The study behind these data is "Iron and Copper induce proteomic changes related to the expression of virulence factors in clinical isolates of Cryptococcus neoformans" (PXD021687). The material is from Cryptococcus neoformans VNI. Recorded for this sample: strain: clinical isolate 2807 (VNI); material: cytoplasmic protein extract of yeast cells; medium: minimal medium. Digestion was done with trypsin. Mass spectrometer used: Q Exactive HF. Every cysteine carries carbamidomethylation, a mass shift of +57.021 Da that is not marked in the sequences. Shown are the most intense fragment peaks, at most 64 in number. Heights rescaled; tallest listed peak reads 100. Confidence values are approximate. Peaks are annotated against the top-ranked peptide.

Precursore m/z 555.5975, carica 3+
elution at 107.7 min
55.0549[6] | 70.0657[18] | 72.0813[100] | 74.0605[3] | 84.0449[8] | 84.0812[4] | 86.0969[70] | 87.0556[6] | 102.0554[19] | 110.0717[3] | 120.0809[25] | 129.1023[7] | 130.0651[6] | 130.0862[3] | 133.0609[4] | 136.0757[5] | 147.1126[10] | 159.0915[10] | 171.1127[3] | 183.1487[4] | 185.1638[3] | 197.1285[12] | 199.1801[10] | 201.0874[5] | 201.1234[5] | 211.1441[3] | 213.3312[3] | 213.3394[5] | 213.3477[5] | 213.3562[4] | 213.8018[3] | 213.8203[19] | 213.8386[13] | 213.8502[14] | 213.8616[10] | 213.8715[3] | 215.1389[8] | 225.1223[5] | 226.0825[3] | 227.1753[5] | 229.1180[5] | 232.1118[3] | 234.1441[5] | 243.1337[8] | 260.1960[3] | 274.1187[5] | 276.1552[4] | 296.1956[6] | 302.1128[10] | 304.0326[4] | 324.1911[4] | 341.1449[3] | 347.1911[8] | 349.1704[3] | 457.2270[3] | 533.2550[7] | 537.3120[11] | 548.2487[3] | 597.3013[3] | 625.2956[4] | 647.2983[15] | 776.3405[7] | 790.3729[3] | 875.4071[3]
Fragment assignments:
72.0813  imm V
74.0605  y1++
84.0449  imm E-H2O
84.0812  imm K-NH3
86.0969  imm L/I
87.0556  imm N
102.0554  a1+
120.0809  imm F
129.1023  y1-H2O+
130.0862  y1-NH3+
147.1126  y1+
159.0915  imm W
201.0874  EA internal
201.1234  VE-CO internal
215.1389  a2+
225.1223  b2-H2O+
229.1180  VE internal
243.1337  b2+
274.1187  DW-CO internal
276.1552  y2+
302.1128  DW internal
324.1911  b3-H2O+
347.1911  y3+
457.2270  b4+
533.2550  y5+
548.2487  VDWF internal
625.2956  b5-H2O+
647.2983  y6+
776.3405  y7+
790.3729  b6+
875.4071  y8+
Leading candidate: ELVDWFVENGEAEK, confident, 99%
Molecular formula: C75H109N17O26; Monoisotopic mass: 1663.7730 Da; Mass error: -1.4 ppm; Explained intensity: 65%; Cleavages seen: 9 of 13; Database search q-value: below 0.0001; Precursor neutral mass: 1663.771 Da; Order not shown by the fragments: E1-L2, V3-D4, W5-F6, G10-E11